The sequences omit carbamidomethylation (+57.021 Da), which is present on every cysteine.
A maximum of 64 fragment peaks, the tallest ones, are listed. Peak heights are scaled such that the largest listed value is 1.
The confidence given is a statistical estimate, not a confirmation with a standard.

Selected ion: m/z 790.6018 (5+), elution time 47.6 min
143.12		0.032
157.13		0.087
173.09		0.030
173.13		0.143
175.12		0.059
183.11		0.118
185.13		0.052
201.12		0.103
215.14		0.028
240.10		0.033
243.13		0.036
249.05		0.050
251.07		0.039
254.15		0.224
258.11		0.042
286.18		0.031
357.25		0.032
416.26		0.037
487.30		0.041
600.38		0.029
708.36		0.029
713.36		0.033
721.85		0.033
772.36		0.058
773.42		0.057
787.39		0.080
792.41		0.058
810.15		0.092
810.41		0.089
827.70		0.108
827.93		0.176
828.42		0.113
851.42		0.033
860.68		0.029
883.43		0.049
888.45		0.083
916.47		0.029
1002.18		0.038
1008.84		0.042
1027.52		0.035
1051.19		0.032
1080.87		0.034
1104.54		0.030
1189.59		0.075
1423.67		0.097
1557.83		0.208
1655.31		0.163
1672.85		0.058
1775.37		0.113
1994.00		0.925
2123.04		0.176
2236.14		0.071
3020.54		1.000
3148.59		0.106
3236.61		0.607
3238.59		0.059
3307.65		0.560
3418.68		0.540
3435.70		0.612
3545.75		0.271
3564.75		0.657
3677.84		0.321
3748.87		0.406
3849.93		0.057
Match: VTALEQASEPPRPAEHLEPSHDAGREEAATTALAGLAR
Confidence: 90%
Alternative assignments: none
Mods: none
Error: +0.0 ppm
Explained intensity: 79%
Cleavages seen: 17 of 37
Protein match: Multimerin-2 (MMRN2, Q9H8L6)
Location: 662-699
Protein's organism: Homo sapiens
Ion assignments:
3020.54: y29
1994.00: y20
3564.75: y34
3435.70: y33
3236.61: y31
3307.65: y32
3418.68: y33-NH3
3748.87: y36
3677.84: y35
254.15: b3-H2O
1557.83: y16
2123.04: y21
827.93: y17-H2O 2+
173.13: a2
183.11: b2-H2O
828.42: y17-NH3 2+
201.12: b2
157.13: AL-CO internal
2236.14: y22
175.12: y1
1672.85: y17
3849.93: y37
185.13: AL internal
258.11: EQ internal
487.30: y5
416.26: y4
243.13: LE internal
240.10: EQ-H2O internal
286.18: TAL internal
173.09: TA internal
708.36: y21 3+
600.38: y6
215.14: LE-CO internal

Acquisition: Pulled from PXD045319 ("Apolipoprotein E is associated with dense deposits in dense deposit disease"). The sample is from Homo sapiens. Sample conditions: material: laser-microdissected glomeruli (FFPE kidney biopsy); clinical group: C3 glomerulonephritis. Digestion protease: trypsin.